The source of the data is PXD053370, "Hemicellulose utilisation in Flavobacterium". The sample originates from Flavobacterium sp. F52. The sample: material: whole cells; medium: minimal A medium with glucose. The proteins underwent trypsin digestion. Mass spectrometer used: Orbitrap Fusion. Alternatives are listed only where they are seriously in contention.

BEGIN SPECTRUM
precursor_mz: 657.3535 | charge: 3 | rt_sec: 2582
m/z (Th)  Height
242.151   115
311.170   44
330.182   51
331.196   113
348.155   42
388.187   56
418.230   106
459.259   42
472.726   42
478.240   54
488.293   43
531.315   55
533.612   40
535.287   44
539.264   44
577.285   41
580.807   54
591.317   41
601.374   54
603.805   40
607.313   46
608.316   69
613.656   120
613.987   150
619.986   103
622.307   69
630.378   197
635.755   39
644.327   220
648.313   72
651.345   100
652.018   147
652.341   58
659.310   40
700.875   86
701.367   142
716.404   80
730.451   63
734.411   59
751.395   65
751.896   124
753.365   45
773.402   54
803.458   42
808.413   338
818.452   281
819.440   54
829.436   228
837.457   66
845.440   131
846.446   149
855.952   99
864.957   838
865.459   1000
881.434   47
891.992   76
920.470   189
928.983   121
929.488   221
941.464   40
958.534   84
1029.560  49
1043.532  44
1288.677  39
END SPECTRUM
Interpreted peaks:
mz,ion
488.29,y4
601.37,y5
716.40,y6
845.44,y7
958.53,y8
1029.56,y9
644.33,y11++
700.88,y12++
751.40,y13++
808.41,y14++
864.96,y15++
928.98,y16++
242.15,b2
855.95,y15-H2O++
920.47,y16-NH3++
651.35,p-H2O+++
865.46,y15++ isotope
929.49,y16++ isotope
Suggested sequence: IQLNTIEEAIEDIRQGK [secure]
Mods: none | Chemical formula: C84H144N24O30 | Share of listed intensity explained: 52% | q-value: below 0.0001 | Measured neutral mass: 1969.039 Da